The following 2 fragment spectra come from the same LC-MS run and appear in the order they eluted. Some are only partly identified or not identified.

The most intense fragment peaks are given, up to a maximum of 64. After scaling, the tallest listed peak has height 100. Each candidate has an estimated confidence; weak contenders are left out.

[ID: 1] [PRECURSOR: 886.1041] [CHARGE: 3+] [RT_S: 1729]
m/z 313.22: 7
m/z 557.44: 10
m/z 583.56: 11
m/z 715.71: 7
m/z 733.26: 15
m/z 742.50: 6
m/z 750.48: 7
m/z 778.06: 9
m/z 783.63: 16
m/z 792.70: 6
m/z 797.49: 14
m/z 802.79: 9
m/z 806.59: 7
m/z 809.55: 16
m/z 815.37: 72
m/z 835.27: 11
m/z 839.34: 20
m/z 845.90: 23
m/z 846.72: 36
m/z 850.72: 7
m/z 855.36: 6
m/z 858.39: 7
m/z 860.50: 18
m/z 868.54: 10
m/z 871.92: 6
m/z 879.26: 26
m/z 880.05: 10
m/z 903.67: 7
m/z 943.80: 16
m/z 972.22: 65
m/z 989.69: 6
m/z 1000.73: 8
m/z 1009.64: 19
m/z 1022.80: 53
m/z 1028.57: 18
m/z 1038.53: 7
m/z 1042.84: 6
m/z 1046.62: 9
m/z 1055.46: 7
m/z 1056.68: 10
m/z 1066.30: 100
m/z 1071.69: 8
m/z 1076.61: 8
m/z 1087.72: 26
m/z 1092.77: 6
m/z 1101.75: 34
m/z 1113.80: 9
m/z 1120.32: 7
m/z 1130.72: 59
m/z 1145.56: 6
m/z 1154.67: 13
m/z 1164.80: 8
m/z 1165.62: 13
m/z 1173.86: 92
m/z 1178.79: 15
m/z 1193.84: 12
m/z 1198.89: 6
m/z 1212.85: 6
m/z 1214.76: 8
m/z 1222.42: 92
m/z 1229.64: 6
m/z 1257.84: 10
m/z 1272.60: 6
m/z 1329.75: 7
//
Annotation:
815.37,y8
1009.64,y10 +PP
1165.62,y11 +R
583.56,y11++
733.26,y14++ +AVE
879.26,y16++ +YE
943.80,y17++ +E
972.22,y18++ +G
1022.80,y19++ +T
1066.30,y20++ +S
1101.75,y21++ +A
1173.86,y23++ +SG
1222.42,y24++ +P
1257.84,y25++ +A
1042.84,b21++
797.49,y15++ or y8-H2O
Candidate: AAAPSGASTGEYEAVERPPGE(cam)AIAAAR (70%); else something else (30%)
Measured neutral mass: 2655.290 Da

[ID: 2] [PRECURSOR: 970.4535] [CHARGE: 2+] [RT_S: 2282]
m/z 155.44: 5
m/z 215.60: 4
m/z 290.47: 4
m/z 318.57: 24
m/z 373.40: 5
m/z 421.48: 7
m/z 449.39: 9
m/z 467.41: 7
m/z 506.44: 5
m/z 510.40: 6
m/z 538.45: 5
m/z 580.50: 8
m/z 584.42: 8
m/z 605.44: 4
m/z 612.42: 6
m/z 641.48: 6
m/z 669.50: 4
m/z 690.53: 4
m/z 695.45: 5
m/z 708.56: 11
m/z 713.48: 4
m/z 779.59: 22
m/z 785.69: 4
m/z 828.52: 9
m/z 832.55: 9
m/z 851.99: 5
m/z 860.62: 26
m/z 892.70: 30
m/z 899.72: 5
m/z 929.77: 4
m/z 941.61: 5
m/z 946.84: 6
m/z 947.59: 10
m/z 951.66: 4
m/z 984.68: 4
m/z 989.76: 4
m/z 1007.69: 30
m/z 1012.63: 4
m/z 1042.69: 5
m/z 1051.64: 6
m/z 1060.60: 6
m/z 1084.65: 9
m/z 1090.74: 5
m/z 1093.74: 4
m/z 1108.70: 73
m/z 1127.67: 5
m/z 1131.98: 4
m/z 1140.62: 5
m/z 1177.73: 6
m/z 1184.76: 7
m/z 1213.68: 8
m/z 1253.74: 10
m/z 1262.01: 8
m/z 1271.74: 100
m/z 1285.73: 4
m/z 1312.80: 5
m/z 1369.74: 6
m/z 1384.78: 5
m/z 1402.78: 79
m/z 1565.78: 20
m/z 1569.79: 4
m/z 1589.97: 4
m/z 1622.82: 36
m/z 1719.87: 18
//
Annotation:
467.41,y3 +YER
580.50,y4 +L
708.56,y5 +Q
779.59,y6 +A
892.70,y7 +L
1007.69,y8 +D
1108.70,y9 +T
1271.74,y10 +Y
1402.78,y11 +M
1565.78,y12 +Y
1622.82,y13 +G
1719.87,y14 +P
860.62,y14++
538.45,b5
669.50,b6 +M
832.55,b7 +Y
449.39,y3-H2O
690.53,y5-H2O
989.76,y8-H2O
1090.74,y9-H2O
1253.74,y10-H2O
1384.78,y11-H2O
510.40,a5
641.48,a6
Candidate: GYPGYMYTDLAQLYER (90%)
Calculated monoisotopic mass: 1938.8822 Da
Bonds covered: 12 of 15
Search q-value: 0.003
Measured neutral mass: 1938.892 Da

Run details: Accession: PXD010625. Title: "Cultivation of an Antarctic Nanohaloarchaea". Experimental condition: run type: fraction series; organism: Candidatus Nanohaloarchaeum antarcticus with Halorubrum lacusprofundi (enrichment co-culture); material: cells (whole cell protein extract); extract: SDS-PAGE gel slice, in-gel trypsin digest; fraction: gel slice 52-95 kDa. Proteolytic enzyme: trypsin. Spectrometer: Orbitrap Fusion Lumos. Fragment m/z values are accurate only to about 0.5.